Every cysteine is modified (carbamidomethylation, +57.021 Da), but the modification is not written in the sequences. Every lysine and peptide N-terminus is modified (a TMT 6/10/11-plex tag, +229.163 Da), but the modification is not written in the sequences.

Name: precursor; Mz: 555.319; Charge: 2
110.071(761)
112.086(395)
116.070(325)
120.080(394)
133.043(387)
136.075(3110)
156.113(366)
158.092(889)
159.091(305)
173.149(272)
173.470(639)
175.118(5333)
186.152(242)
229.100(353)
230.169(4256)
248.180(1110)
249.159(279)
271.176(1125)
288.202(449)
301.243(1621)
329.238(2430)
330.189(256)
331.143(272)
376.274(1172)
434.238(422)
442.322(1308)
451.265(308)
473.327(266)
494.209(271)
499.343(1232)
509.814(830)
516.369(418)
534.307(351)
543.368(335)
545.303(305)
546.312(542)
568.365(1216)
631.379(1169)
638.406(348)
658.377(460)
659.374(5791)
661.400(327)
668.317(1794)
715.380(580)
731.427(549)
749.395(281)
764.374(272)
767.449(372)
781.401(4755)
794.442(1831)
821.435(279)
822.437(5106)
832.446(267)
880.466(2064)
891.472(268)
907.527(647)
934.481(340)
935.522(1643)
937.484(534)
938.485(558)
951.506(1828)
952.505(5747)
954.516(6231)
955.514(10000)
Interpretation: VLGCYLR - 0.99
Share of listed intensity explained: 53% | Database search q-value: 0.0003 | From protein: Dolichyl-phosphate-mannose--protein mannosyltransferase (CTHT_0008630, G0S039) | Organism: Chaetomium thermophilum
Peak labels:
y1: 175.118
y2: 288.202
y3: 451.265
y5: 668.317
y6: 781.401
b1: 329.238
b2: 442.322
b3: 499.343
b4: 659.374
b5: 822.437
b6: 935.522
y1-NH3: 158.092
y2-NH3: 271.176
y3-NH3: 434.238
y6-NH3: 764.374
a1: 301.243
a4: 631.379
a5: 794.442
a6: 907.527
precursor-H2O++: 546.312
int(LGC): 331.143
int(LGCY): 494.209
immonium R-NH3: 112.086
immonium C(cam): 133.043
immonium Y: 136.075
cleaved tag: 230.169

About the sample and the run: The sample was sourced from Thermochaetoides thermophila. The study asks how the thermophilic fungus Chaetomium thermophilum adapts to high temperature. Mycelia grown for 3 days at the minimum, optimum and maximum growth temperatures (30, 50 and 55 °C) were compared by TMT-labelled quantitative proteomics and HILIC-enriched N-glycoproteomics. Sample conditions: strain: CGMCC 3.17990; material: mycelium; medium: CCM medium; time: 3 days growth; temperature: 30, 50 and 55 °C mixed in one TMT set; fraction: 17. The digesting enzyme was trypsin. Note that the data were acquired on Q Exactive Plus with HCD fragmentation.